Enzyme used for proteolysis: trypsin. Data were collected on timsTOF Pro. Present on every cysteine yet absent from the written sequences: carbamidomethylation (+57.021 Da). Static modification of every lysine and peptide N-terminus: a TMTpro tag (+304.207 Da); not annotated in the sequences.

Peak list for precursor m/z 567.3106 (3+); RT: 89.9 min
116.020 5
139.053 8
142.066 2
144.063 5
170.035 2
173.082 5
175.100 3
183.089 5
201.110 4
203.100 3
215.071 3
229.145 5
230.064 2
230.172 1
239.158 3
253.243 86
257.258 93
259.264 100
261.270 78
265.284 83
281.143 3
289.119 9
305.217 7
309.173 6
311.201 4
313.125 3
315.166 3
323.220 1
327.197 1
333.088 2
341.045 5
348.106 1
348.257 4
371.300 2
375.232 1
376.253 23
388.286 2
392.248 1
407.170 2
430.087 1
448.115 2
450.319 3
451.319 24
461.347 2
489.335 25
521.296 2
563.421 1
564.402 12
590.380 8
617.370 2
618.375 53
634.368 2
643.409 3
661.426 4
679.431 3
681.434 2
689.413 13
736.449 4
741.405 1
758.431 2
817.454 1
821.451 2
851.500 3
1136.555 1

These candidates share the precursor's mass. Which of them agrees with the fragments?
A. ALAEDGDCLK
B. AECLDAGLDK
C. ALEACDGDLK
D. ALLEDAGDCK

The answer is C. Matched b and y ion counts: 5 for A, 4 for B, 8 for C and 3 for D.

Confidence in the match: very high, 99%
Peak annotations: 618.375 -> b3 | 489.335 -> b2 | 451.319 -> y1 | 376.253 -> b1 | 689.413 -> b4 | 564.402 -> y2 | 590.380 -> a3 | 348.257 -> a1 | 736.449 -> y4 | 661.426 -> y3-H2O | 679.431 -> y3 | 448.115 -> internal CDGD | 333.088 -> internal CDG